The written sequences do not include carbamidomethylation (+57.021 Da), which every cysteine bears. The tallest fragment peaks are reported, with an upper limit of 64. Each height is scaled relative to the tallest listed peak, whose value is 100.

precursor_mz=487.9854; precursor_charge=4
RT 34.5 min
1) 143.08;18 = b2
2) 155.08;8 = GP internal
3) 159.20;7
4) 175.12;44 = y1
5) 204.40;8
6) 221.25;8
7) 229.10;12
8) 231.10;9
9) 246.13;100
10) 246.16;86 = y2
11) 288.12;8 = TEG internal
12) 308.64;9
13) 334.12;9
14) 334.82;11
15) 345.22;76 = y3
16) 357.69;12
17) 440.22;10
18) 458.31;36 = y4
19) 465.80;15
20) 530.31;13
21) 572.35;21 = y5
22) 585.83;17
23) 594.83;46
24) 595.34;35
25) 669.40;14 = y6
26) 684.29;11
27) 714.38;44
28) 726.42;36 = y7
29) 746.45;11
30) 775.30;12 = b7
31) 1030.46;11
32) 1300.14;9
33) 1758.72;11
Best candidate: AADKDNCFATEGPNLVAR
How sure: 0.99
Elemental formula: C81H129N25O29S
Calculated mass: 1947.9109 Da
Matched intensity: 46%
Bond coverage: 9 of 17
Protein match: Albumin (Alb, P02770)
Residues: 585-602
Organism: Rattus norvegicus
Observed mass: 1947.912 Da
Stretches of unproven order: D3-C7, F8-E11

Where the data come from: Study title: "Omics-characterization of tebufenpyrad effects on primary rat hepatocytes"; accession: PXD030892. The biological material was derived from Rattus norvegicus. Conditions of this sample: treatment: vehicle (DMSO); dose: 0 µM (1% DMSO); time: 24 h. The protease here was trypsin. The instrument used was Q Exactive.